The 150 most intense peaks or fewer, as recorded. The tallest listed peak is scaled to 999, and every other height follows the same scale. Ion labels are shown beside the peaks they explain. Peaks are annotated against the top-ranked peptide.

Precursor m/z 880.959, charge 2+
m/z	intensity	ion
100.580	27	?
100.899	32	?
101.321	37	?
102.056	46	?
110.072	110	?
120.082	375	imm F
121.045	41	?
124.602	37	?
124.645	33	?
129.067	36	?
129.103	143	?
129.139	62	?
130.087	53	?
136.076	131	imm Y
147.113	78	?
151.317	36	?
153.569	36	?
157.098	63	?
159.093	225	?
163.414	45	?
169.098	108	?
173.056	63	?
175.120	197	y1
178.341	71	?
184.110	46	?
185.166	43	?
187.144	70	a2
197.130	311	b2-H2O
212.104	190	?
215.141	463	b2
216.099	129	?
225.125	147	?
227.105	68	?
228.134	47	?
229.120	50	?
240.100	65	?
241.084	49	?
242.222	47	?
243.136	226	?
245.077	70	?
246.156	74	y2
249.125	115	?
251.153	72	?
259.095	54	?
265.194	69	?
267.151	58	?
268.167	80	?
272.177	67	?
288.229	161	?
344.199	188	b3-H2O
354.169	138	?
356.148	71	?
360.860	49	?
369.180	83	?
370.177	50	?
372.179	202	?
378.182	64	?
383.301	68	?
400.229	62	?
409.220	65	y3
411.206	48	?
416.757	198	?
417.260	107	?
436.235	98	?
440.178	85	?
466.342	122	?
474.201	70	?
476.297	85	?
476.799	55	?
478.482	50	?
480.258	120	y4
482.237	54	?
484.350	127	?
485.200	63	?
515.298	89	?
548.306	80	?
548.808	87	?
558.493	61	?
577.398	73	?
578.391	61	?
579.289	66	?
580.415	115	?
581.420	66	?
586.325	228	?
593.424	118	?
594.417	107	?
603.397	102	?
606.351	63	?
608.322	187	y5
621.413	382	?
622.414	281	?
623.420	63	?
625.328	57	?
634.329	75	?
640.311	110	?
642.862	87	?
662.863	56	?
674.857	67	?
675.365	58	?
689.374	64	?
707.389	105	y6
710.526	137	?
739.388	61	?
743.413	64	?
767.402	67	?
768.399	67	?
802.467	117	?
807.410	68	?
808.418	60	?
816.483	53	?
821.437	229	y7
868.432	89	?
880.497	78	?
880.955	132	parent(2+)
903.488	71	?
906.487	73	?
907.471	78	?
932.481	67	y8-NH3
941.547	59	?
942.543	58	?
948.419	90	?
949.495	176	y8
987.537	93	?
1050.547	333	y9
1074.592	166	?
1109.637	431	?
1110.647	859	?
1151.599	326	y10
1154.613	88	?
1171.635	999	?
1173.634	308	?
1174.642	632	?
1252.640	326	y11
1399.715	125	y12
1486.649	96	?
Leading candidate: LTFFTTTQNVQAYAR, near certain
Mods: none; Chemical formula: C80H121N21O24; Calculated monoisotopic mass: 1759.8893 Da; Matched intensity: 24%; Bond coverage: 13 of 14; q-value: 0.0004; Observed mass: 1759.903 Da

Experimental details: Proteins were subjected to digestion with trypsin. The fragmentation method was HCD, and the measurements were made on Orbitrap Fusion Lumos.